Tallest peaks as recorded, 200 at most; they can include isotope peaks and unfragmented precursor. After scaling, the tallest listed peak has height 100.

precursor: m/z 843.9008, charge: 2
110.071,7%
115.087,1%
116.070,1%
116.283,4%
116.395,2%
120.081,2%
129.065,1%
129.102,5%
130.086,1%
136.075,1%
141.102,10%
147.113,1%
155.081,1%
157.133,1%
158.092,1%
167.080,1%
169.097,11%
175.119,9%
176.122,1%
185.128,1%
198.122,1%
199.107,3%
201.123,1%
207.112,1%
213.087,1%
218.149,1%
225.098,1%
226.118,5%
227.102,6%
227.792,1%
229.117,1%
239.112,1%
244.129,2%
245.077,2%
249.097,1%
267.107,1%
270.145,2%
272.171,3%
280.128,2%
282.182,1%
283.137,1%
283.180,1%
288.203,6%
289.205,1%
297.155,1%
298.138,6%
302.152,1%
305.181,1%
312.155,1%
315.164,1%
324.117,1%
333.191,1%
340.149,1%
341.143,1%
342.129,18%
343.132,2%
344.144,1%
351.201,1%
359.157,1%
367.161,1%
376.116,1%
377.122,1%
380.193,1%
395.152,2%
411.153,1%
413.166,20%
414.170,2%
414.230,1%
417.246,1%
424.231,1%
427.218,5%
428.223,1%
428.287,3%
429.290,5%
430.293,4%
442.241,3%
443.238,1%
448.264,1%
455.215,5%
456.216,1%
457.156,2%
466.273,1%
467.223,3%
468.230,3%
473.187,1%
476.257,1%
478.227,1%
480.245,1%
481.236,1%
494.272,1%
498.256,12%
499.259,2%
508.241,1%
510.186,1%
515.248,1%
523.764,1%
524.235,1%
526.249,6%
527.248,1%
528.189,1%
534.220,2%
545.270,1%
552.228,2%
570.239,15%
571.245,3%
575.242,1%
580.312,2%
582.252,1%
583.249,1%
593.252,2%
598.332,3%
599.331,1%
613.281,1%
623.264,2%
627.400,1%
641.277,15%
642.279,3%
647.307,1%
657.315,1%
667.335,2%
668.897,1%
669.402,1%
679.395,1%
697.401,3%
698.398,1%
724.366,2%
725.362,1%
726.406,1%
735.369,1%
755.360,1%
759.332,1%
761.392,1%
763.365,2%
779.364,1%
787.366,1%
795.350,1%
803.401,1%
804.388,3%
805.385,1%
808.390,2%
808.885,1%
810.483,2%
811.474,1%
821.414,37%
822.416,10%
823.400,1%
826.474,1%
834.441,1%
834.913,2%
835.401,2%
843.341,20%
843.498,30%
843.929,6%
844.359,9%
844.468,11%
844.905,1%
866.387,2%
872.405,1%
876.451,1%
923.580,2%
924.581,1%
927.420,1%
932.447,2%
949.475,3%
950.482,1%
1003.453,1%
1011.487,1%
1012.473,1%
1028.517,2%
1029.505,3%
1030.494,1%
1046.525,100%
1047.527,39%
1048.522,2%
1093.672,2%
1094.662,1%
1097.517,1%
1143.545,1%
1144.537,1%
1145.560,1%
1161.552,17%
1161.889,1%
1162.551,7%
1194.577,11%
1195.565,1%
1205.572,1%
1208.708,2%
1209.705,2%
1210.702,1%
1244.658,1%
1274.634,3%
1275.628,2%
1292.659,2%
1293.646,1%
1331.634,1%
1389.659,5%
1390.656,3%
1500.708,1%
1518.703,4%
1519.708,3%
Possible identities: {"APEDIDPQPGSYEIR": "firm, 99%"}
PTMs: none
Error: -1.6 ppm
Share of listed intensity explained: 65%
Backbone bonds with an ion: 14 of 14
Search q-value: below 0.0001
Protein match: Heme-binding protein 2 (Hebp2, Q9WU63)
Protein positions: 27-41
Protein's organism: Mus musculus
What each peak is:
136.075 → imm Y
141.102 → a2+
155.081 → PG internal
158.092 → y1-NH3+
169.097 → b2+
175.119 → y1+
176.122 → y1+ 13C
198.122 → PQ-CO internal
199.107 → PE-CO internal
201.123 → DI-CO internal
213.087 → DP internal
226.118 → PQ internal
227.102 → PE internal
229.117 → DI internal
245.077 → ED internal
270.145 → a3+
280.128 → b3-H2O+
283.137 → QPG internal
288.203 → y2+
289.205 → y2+ 13C
298.138 → b3+
324.117 → PED-H2O internal
341.143 → DPQ internal
342.129 → PED internal
343.132 → PED internal 13C
344.144 → DID internal
380.193 → PQPG internal
395.152 → b4-H2O+
413.166 → b4+
414.170 → b4+ 13C
417.246 → y3+
455.215 → PEDI internal
456.216 → PEDI internal 13C
467.223 → PQPGS internal
473.187 → EDID internal
498.256 → a5+
499.259 → a5+ 13C
508.241 → b5-H2O+
515.248 → y9-NH3++
523.764 → y9++
526.249 → b5+
527.248 → b5+ 13C
534.220 → PGSYE internal
570.239 → PEDID internal
571.245 → PEDID internal 13C
580.312 → y4+
613.281 → a6+
623.264 → b6-H2O+
641.277 → b6+
642.279 → b6+ 13C
647.307 → PGSYEI internal
667.335 → y5+
724.366 → y6+
803.401 → y7-H2O+
804.388 → y7-NH3+
805.385 → y7-NH3+ 13C
808.390 → y14++
808.885 → y14++ 13C
821.414 → y7+
822.416 → y7+ 13C
866.387 → b8+
932.447 → y8-NH3+
949.475 → y8+
950.482 → y8+ 13C
1028.517 → y9-H2O+
1029.505 → y9-NH3+
1046.525 → y9+
1047.527 → y9+ 13C
1048.522 → y9+ 13C2
1143.545 → y10-H2O+
1161.552 → y10+
1162.551 → y10+ 13C
1274.634 → y11+
1275.628 → y11+ 13C
1389.659 → y12+
1390.656 → y12+ 13C
1518.703 → y13+
1519.708 → y13+ 13C

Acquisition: Organism: Mus musculus. Proteins were digested with trypsin. Mass spectrometer: Orbitrap Exploris 480. Fragmentation method: HCD.